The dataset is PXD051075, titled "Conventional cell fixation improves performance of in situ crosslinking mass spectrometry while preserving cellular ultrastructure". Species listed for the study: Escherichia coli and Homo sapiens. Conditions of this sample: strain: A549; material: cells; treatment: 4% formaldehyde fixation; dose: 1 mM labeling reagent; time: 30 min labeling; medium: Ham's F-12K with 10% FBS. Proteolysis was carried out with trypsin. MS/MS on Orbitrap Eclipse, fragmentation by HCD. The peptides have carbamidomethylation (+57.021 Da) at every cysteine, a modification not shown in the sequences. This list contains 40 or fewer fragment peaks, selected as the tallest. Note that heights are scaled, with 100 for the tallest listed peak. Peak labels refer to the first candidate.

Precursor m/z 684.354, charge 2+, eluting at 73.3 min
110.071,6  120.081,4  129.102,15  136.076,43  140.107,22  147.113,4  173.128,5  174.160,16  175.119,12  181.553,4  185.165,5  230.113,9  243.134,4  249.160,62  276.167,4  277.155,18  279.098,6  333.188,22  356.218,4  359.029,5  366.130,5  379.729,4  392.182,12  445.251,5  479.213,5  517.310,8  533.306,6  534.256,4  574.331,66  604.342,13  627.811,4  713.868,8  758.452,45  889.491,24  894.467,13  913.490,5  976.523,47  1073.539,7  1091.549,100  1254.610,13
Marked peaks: 136.076 is Imm-Y, 175.119 is y(1), 249.160 is a(2), 276.167 is y(2), 277.155 is b(2), 279.098 is int(YD), 333.188 is y(3), 366.130 is int(YDS), 379.729 is y(6)^2, 392.182 is b(3), 445.251 is y(7)^2, 479.213 is b(4), 517.310 is y(4), 574.331 is y(5), 627.811 is y(10)^2, 758.452 is y(6), 889.491 is y(7), 976.523 is y(8), 1073.539 is y(9)-18, 1091.549 is y(9), 1254.610 is y(10)
Leading candidate: LYDSMK[+56.0262]GK[+56.0262]GTR (very likely)
Mods: propionylation on K6 and propionylation on K8
Calculated mass: 1366.6915 Da
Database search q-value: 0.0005
Residues whose order the peaks leave open: none